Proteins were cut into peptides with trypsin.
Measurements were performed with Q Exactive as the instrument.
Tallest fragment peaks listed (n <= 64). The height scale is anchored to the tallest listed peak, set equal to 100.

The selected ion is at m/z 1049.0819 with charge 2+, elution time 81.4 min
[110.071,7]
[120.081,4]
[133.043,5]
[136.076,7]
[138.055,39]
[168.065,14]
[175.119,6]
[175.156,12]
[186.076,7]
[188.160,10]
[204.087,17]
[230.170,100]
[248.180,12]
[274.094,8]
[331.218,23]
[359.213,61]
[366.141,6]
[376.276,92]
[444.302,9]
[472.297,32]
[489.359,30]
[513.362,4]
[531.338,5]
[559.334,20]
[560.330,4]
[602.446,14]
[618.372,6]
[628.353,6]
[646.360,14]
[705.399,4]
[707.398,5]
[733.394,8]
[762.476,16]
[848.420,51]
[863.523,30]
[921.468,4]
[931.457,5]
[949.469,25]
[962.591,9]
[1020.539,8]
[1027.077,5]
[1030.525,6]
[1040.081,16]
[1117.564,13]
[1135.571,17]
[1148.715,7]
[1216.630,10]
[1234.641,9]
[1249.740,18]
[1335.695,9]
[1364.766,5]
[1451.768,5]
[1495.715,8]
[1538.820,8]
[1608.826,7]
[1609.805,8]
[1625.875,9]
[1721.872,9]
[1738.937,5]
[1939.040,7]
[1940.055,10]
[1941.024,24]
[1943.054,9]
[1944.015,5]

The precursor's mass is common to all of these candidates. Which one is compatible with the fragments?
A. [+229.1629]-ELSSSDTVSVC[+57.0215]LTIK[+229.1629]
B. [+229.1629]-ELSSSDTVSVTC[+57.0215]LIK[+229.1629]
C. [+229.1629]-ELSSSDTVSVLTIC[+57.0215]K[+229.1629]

B, that is, [+229.1629]-ELSSSDTVSVTC[+57.0215]LIK[+229.1629]. Count of matched b and y ions: 20 for A, 23 for B and 18 for C.

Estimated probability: 0.99
Peak assignments: {"y_1": 376.276, "y_2": 489.359, "y_3": 602.446, "y_4": 762.476, "y_5": 863.523, "y_6": 962.591, "y_9": 1249.740, "y_10": 1364.766, "y_12": 1538.820, "y_13": 1625.875, "y_14": 1738.937, "b_1": 359.213, "b_2": 472.297, "b_3": 559.334, "b_4": 646.360, "b_5": 733.394, "b_6": 848.420, "b_7": 949.469, "b_9": 1135.571, "b_10": 1234.641, "b_11": 1335.695, "b_12": 1495.715, "b_14": 1721.872, "b_4-H2O": 628.353, "b_7-H2O": 931.457, "b_8-H2O": 1030.525, "b_9-H2O": 1117.564, "b_10-H2O": 1216.630, "a_1": 331.218, "a_2": 444.302, "a_3": 531.338, "a_5": 705.399, "a_7": 921.468, "precursor-H2O^2": 1040.081, "imm C(cam)": 133.043, "cleaved tag": 230.170}